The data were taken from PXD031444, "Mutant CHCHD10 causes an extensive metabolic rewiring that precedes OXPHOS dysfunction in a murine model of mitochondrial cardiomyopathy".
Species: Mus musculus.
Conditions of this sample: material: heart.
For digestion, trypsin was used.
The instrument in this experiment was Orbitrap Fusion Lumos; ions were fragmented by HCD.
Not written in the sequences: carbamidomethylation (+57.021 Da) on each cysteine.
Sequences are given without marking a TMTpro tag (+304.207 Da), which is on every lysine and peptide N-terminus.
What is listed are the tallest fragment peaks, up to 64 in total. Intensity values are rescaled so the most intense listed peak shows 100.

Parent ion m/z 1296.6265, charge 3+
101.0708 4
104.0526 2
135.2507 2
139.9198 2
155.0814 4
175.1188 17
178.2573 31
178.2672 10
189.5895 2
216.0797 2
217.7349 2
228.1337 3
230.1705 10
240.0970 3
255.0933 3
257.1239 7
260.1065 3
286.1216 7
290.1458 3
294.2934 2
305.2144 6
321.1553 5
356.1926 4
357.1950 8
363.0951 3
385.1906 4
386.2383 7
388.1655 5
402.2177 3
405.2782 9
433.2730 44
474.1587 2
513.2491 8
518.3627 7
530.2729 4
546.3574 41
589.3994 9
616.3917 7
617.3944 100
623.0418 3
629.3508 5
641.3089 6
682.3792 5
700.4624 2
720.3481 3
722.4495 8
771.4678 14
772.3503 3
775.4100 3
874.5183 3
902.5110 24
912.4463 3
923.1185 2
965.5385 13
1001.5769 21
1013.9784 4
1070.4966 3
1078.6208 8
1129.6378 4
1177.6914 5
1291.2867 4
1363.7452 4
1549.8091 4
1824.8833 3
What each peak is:
101.0708	Q immonium
104.0526	M immonium
155.0814	int. PG
175.1188	y(1)
228.1337	int. VQ
257.1239	int. QQ
260.1065	int. QM
286.1216	int. PGM
290.1458	y(2)
305.2144	whole tag
356.1926	int. VQQ
363.0951	int. CSD
385.1906	int. PGMV
388.1655	int. QQM
405.2782	a(1)
433.2730	b(1)
513.2491	int. PGMVQ
518.3627	a(2)
546.3574	b(2)
589.3994	a(3)
617.3944	b(3)
641.3089	int. PGMVQQ
682.3792	y(9)++
722.4495	y(3)
771.4678	b(5)
775.4100	y(11)++
874.5183	a(6)
902.5110	b(6)
912.4463	y(13)++
965.5385	y(5)
1001.5769	b(7)
1078.6208	y(6)
1129.6378	b(8)
1177.6914	y(7)
1363.7452	y(9)
1549.8091	y(11)
Leading candidate: QLAPGMVQQMQSVCSDCNGEGEVINEKDR (prob. 99%)
Monoisotopic mass: 3886.8567 Da
Error: +0.2 ppm
Bonds covered: 16 of 28
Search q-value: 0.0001
Taxon: Mus musculus
Observed mass: 3886.858 Da
Order not fixed by the main ion series: P4-G5, Q9-D16, C17-N18, G19-E20, G21-E22, N25-E26